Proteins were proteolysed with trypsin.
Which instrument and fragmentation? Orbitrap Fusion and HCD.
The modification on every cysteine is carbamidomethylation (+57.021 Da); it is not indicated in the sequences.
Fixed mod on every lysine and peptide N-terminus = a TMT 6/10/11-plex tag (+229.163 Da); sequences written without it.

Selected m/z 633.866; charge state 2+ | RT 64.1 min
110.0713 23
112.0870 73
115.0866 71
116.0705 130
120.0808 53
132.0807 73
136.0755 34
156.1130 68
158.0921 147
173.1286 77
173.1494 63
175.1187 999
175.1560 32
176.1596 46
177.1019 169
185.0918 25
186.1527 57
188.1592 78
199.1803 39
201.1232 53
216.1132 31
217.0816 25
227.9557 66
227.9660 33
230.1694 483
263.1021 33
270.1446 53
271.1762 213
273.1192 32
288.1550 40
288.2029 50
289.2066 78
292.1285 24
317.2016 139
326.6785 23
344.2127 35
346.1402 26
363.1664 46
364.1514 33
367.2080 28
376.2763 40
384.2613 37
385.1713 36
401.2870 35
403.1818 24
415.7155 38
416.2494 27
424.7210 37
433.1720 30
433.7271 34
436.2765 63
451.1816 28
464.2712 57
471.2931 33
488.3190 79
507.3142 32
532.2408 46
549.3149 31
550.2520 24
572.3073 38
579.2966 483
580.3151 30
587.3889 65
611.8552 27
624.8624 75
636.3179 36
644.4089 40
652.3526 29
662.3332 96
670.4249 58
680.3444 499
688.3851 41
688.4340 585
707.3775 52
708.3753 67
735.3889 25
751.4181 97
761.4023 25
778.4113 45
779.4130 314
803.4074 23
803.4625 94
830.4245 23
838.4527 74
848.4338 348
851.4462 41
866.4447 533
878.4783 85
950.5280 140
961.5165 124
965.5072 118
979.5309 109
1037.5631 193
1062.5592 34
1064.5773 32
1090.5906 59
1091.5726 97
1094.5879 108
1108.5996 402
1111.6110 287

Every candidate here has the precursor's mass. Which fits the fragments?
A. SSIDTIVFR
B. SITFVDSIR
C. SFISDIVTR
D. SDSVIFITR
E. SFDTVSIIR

Pick E, SFDTVSIIR.

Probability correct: 0.99
Peak identities:
175.1187  y1
688.4340  y6
866.4447  b6
680.3444  b4
230.1694  cleaved tag
579.2966  b3
848.4338  b6-H2O
779.4130  b5
271.1762  y2-NH3
158.0921  y1-NH3
950.5280  y8
317.2016  b1
961.5165  b7-H2O
979.5309  b7
751.4181  a5
662.3332  b4-H2O
803.4625  y7
488.3190  y4
289.2066  a1
173.1286  int. TV-CO
624.8624  prec-H2O²⁺
838.4527  a6
112.0870  immonium R-NH3
587.3889  y5
436.2765  a2
670.4249  y6-H2O
464.2712  b2
201.1232  int. TV
270.1446  int. TVS-H2O
120.0808  immonium F
288.2029  y2
288.1550  int. TVS
384.2613  y3-NH3
401.2870  y3
364.1514  int. FDT
263.1021  int. FD
471.2931  y4-NH3
652.3526  a4
346.1402  int. FDT-H2O
217.0816  int. DT
761.4023  b5-H2O
403.1818  int. DTVS